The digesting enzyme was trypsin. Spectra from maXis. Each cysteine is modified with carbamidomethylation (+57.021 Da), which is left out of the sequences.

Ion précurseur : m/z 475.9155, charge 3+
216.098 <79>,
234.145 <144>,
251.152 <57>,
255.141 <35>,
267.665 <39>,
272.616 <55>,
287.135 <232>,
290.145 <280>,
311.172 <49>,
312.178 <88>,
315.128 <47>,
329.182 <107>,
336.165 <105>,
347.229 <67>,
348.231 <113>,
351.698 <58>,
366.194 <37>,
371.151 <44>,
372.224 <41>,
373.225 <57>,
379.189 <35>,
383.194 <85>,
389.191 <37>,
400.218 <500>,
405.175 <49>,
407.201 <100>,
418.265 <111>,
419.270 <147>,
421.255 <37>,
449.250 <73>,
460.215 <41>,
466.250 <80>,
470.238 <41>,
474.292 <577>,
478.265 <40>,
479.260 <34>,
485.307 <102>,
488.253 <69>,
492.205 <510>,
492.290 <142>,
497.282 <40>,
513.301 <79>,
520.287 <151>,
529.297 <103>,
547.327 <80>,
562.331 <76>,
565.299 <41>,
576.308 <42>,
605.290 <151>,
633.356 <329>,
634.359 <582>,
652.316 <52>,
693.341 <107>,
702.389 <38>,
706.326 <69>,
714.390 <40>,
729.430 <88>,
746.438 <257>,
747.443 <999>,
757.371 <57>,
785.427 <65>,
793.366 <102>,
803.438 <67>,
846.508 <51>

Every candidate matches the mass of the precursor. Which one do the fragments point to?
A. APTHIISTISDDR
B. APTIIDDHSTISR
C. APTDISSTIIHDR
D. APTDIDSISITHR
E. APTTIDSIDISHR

Candidate A. The counts of b and y ions that match are 8 for A, 0 for B, 1 for C, 1 for D and 1 for E.

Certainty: near certain
Identified fragments: 290.15: y2 | 405.18: y3 | 492.21: y4 | 605.29: y5 | 706.33: y6 | 793.37: y7 | 407.20: b4 | 520.29: b5 | 389.19: b4-18 | 702.39: b7-18 | 351.70: b7-18^2+ | 803.44: b8-18 | 492.29: a5 | 470.24: p-17^3+ | 336.17: int PTH | 449.25: int PTHI | 562.33: int PTHII